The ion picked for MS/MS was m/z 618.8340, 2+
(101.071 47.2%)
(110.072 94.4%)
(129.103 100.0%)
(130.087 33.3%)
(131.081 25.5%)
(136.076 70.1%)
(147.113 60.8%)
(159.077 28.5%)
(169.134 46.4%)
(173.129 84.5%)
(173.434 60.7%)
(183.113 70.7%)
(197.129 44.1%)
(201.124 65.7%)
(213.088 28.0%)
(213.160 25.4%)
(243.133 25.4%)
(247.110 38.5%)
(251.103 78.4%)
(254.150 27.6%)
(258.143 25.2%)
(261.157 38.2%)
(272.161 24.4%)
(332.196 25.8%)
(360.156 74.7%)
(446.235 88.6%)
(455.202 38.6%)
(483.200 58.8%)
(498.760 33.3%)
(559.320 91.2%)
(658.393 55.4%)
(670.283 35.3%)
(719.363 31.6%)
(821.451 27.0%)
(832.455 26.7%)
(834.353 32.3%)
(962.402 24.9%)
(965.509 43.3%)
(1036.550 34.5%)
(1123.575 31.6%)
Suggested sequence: ISAGSYVLNANK
Probability: 0.99
Close rivals: n/a
Mods: none
Elemental formula: C54H89N15O18
Calculated monoisotopic mass: 1235.6510 Da
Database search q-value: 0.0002
Fragment annotation: 129.103 [y1-H2O]; 130.087 [y1-NH3]; 131.081 [SA-CO internal]; 136.076 [imm Y]; 147.113 [y1]; 159.077 [SA internal]; 173.129 [a2]; 183.113 [b2-H2O]; 201.124 [b2]; 213.160 [VL internal]; 251.103 [SY internal]; 254.150 [b3-H2O]; 261.157 [y2]; 272.161 [b3]; 332.196 [y3]; 446.235 [y4]; 559.320 [y5]; 658.393 [y6]; 821.451 [y7]; 965.509 [y9]; 1036.550 [y10]; 1123.575 [y11]

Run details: The sample comes from Arabidopsis thaliana. Proteolytic enzyme: trypsin. Spectra from Q Exactive, fragmentation method HCD.